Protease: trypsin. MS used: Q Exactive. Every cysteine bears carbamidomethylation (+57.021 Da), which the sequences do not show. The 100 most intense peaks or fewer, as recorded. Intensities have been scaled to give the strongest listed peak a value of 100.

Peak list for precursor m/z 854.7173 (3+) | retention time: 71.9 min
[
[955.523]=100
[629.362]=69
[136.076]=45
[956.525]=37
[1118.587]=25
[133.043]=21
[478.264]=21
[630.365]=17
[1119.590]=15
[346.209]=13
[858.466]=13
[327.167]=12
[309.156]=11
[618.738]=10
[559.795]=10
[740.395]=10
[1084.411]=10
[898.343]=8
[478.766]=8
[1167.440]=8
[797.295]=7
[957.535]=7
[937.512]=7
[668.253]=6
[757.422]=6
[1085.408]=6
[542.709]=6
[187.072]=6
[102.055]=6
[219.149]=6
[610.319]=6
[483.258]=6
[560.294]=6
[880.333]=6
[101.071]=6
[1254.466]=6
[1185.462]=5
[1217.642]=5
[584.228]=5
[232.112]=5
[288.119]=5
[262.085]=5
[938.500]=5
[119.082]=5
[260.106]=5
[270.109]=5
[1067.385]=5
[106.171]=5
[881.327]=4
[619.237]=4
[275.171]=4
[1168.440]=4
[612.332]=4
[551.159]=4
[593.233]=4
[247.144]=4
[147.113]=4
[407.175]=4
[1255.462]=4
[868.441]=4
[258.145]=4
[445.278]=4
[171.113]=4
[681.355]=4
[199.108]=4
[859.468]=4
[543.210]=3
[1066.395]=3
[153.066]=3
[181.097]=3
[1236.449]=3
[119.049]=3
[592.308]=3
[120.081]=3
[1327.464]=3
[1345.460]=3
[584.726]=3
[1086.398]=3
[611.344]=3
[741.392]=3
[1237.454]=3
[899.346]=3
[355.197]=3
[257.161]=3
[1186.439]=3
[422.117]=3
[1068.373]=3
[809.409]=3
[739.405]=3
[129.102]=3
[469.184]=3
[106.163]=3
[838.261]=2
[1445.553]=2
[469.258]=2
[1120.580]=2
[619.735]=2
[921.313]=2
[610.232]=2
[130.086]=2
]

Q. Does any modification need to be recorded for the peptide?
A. Yes, it is modified: oxidation on M5.

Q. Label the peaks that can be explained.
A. y1+ (147.113) | y2+ (275.171) | y3+ (346.209) | y4+ (445.278) | y6+ (629.362) | y7+ (757.422) | y8+ (858.466) | y9+ (955.523) | y9++ (478.264) | y10+ (1118.587) | y10++ (559.795) | y11+ (1217.642) | b2+ (247.144) | b3+ (407.175) | b5+ (668.253) | b6+ (797.295) | b7+ (898.343) | b9+ (1084.411) | b10+ (1185.462) | y1-H2O+ (129.102) | y1-NH3+ (130.086) | y2-H2O+ (257.161) | y2-NH3+ (258.145) | y6-NH3+ (612.332) | y7-H2O+ (739.405) | y7-NH3+ (740.395) | y9-H2O+ (937.512) | y9-NH3+ (938.500) | y9-H2O++ (469.258) | b7-H2O+ (880.333) | b9-H2O+ (1066.395) | b9-NH3+ (1067.385) | b10-H2O+ (1167.440) | b11-H2O+ (1327.464) | a2+ (219.149) | internal VA (171.113) | internal PT-H2O (181.097) | internal GE (187.072) | internal PT (199.108) | internal CV-CO (232.112) | internal CV (260.106) | internal NM[Oxidation] (262.085) | internal ETG-H2O (270.109) | internal ETG (288.119) | internal PTQ-H2O (309.156) | internal PTQ (327.167) | internal PSVA (355.197) | internal CNM[Oxidation] (422.117) | internal PSVAQ (483.258) | internal CNM[Oxidation]E (551.159) | internal PTQPSV (610.319) | immonium Q (101.071) | immonium E (102.055) | immonium F (120.081) | immonium C(cam) (133.043) | immonium Y (136.076) | y9++ isotope (478.766) | y10++ isotope (560.294) | y6+ isotope (630.365) | y7-NH3+ isotope (741.392) | y8+ isotope (859.468) | b7+ isotope (899.346) | y9+ isotope (956.525) | y9+ 2nd isotope (957.535) | b9+ isotope (1085.408) | y10+ isotope (1119.590) | b10-H2O+ isotope (1168.440)

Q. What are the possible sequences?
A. VFCNM[Oxidation]ETGETCVYPTQPSVAQK
Certainty: high

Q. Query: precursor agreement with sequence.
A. With a calculated m/z of 854.7152, the error comes to +2.5 ppm.

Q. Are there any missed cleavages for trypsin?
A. No site was missed.